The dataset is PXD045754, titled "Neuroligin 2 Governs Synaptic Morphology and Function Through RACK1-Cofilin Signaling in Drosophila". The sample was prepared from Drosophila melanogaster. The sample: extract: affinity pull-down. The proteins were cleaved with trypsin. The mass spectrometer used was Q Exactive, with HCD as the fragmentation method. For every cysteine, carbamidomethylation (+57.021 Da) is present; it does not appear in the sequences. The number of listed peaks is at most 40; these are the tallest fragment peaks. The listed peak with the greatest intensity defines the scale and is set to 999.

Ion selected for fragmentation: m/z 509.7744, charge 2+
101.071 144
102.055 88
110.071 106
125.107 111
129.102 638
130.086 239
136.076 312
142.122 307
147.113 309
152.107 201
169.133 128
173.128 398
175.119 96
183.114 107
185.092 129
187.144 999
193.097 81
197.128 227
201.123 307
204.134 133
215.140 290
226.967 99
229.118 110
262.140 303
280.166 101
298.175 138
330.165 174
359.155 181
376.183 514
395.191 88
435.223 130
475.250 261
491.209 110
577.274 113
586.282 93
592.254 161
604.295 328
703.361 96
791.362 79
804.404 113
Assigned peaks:
- 147.113: y1
- 262.140: y2
- 376.183: y3
- 475.250: y4
- 604.295: y5
- 703.361: y6
- 804.404: y7
- 215.140: b2
- 129.102: y1-H2O
- 130.086: y1-NH3
- 359.155: y3-NH3
- 586.282: y5-H2O
- 197.128: b2-H2O
- 298.175: b3-H2O
- 187.144: a2
- 173.128: internal TV-CO
- 183.114: internal TV-H2O
- 201.123: internal TV
- 229.118: internal VE
- 330.165: internal TVE
- 102.055: imm(E)
Top hit: LTTVEVNDK
Match probability: 99%
Elemental formula: C43H75N11O17
Calculated mass: 1017.5342 Da
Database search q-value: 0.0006
Source protein: Enoyl-CoA delta isomerase 1, mitochondrial (Dmel\CG4598, Q9VL68)
Order not fixed by the main ion series: L1-T2